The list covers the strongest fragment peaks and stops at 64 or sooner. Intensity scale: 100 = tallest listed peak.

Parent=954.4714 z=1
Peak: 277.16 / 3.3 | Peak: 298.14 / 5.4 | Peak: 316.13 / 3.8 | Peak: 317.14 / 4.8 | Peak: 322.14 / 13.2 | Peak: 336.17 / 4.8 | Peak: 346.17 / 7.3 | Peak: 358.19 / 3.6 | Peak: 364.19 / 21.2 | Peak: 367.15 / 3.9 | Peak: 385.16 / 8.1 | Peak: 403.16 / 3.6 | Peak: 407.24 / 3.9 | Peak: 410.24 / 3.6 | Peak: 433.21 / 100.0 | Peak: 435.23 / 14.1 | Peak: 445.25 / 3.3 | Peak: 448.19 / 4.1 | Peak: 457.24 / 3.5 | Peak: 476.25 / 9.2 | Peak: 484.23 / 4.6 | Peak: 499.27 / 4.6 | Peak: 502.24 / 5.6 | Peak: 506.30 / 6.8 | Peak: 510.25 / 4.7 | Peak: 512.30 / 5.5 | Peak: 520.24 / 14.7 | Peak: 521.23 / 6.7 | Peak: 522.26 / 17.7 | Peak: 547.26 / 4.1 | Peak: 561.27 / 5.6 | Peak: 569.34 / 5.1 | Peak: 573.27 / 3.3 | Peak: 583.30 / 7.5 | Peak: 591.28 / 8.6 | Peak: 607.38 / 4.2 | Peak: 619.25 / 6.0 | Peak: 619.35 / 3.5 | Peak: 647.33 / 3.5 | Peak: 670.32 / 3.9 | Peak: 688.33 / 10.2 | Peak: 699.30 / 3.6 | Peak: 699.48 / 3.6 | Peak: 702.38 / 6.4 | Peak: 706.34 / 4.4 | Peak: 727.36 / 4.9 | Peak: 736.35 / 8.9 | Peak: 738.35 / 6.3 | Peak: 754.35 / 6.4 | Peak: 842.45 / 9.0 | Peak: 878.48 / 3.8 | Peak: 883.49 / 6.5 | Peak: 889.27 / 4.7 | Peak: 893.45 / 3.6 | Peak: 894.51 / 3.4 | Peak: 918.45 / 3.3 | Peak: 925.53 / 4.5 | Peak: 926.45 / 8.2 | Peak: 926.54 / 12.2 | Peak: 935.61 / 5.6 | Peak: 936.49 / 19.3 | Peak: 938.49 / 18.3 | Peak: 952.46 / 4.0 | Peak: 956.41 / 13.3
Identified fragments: 336.17 y3 | 433.21 y4 | 520.24 y5 | 591.28 y6 | 754.35 y7 | 364.19 b3 | 435.23 b4 | 522.26 b5 | 706.34 b7 | 502.24 y5-H2O | 573.27 y6-H2O | 736.35 y7-H2O | 688.33 b7-H2O | 407.24 a4 | 277.16 internal LY | 316.13 internal PSM | 322.14 internal YAS | 403.16 internal SPSM
Peptide: SLYASPSMV
Confidence: 99%
Mods: none | Theoretical neutral mass: 953.4528 Da | Mass error: +11.8 ppm | Share of listed intensity explained: 47% | Bond coverage: 6 of 8 | Order not fixed by the main ion series: S1-L2, M8-V9

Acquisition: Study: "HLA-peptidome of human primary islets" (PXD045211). The sample is from Homo sapiens. Sample details: material: pancreatic islets; clinical group: non-diabetic donor; treatment: none (untreated); extract: HLA class I-bound peptides (W6/32 immunoprecipitation). The experiment did not involve protease digestion of the sample. Acquisition instrument: timsTOF SCP.